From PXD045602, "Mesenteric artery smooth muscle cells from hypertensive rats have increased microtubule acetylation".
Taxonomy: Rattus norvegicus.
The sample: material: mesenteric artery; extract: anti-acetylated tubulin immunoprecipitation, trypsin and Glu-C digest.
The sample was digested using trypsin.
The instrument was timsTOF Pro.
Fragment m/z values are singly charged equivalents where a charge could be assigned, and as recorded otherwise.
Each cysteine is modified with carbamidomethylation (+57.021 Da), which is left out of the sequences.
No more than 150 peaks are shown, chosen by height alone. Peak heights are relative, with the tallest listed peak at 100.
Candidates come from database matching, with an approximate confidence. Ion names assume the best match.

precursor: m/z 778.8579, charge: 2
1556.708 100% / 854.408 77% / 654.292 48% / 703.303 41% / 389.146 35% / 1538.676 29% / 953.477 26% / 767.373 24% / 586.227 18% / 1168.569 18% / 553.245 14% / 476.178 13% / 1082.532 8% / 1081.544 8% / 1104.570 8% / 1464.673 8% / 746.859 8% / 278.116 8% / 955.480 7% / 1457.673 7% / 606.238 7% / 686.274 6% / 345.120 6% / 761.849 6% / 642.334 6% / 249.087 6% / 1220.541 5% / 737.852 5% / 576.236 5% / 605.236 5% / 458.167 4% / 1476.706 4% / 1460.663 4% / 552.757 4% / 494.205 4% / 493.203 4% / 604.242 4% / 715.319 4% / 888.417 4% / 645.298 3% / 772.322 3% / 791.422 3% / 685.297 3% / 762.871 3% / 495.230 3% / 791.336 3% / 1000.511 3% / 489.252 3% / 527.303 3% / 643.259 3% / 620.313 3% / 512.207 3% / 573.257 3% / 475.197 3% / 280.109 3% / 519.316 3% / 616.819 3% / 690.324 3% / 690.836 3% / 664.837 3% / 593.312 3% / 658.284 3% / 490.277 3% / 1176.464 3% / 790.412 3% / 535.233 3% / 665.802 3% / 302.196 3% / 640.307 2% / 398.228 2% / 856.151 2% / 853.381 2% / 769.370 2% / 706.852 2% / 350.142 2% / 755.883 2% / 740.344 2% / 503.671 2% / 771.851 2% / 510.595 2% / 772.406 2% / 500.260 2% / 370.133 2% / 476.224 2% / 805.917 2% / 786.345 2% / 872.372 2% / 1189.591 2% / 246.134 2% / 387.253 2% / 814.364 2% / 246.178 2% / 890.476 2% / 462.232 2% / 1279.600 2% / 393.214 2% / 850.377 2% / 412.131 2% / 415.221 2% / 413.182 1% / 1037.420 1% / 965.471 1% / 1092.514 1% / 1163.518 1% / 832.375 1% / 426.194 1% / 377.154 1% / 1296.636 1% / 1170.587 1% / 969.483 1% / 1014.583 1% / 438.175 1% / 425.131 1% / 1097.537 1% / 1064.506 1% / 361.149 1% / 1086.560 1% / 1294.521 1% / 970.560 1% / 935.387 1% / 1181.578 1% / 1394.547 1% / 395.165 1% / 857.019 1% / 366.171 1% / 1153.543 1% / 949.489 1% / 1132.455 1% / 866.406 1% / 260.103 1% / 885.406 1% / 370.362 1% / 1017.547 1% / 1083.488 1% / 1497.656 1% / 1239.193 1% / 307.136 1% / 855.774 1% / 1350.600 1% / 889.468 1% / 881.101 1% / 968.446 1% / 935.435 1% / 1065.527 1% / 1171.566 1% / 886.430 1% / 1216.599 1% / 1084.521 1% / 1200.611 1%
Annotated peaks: 246.178: y2 +VK, 393.214: y3 +M(+15.99), 553.245: y4 +C, 654.292: y5 +T, 767.373: y6 +I, 854.408: y7 +S, 953.477: y8 +V, 1082.532: y9 +E, 361.149: b3 +MTQ, 475.197: b4 +N, 604.242: b5 +E, 703.303: b6 +V, 535.233: y4-H2O, 790.412: y7-CH4SO, 1064.506: y9-H2O, 458.167: b4-NH3, 586.227: b5-H2O, 685.297: b6-H2O, 686.274: b6-NH3, 772.322: b7-H2O, 885.406: b8-H2O, 1294.521: b11-NH3, 746.859: precursor-CH4SO++, 1556.708: precursor
Match: MTQNEVSITCM(+15.99)VK - very strong
Modifications: oxidation on M11 | Formula: C62H109N17O23S3 | Monoisotopic mass: 1555.7044 Da | Matched intensity: 51% | Specificity: one end was not made by the enzyme | Stretches of unproven order: M1-Q3, V12-K13